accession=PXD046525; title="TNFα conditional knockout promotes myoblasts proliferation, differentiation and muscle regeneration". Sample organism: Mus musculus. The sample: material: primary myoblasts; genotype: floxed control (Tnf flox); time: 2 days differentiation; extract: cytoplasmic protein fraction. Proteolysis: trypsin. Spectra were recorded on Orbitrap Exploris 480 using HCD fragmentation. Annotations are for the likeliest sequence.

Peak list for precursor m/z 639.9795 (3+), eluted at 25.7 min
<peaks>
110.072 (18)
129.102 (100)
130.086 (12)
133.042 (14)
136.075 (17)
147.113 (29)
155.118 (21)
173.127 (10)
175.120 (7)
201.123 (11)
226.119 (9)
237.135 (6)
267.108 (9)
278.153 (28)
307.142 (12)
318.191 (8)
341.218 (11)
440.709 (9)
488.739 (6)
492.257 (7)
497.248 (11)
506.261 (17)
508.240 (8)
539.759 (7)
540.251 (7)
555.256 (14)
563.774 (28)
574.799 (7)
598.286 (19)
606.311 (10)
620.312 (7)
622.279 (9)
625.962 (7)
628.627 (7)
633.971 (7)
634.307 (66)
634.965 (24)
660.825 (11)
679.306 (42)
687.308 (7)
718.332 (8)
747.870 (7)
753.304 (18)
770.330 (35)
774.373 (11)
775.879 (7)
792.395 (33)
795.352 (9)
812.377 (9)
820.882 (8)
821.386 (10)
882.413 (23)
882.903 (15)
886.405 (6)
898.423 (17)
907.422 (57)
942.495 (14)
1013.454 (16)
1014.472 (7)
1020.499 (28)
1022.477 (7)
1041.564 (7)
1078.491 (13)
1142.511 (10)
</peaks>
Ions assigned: 129.102 = y1-H2O | 634.307 = p-NH3^3 | 907.422 = y8 | 679.306 = y6 | 770.330 = b8 | 792.395 = y7 | 147.113 = y1 | 1020.499 = y9 | 563.774 = b11^2 | 278.153 = y2 | 882.413 = y17^2 | 155.118 = b1 | 598.286 = b6 | 753.304 = b8-NH3 | 898.423 = b9 | 506.261 = b10^2 | 555.256 = b11-NH3^2 | 130.086 = y1-NH3 | 660.825 = y12^2 | 497.248 = b10-H2O^2 | 774.373 = y7-H2O | 821.386 = b16^2 iso1 | 812.377 = b16-NH3^2 | 622.279 = y5 | 440.709 = b9-H2O^2 | 718.332 = y13^2 | 820.882 = b16^2 | 508.240 = y4 | 747.870 = b15-NH3^2 | 620.312 = b12^2 | 574.799 = y10^2 | 633.971 = p-H2O^3 | 886.405 = b17^2
Leading candidate: [Delta:H(2)C(2)]-KGAAEDGDKLDIGNTEMK (prob. 0.90)
Precursor mass error: +0.9 ppm; Bonds covered: 12 of 17; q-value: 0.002; Precursor neutral mass: 1916.917 Da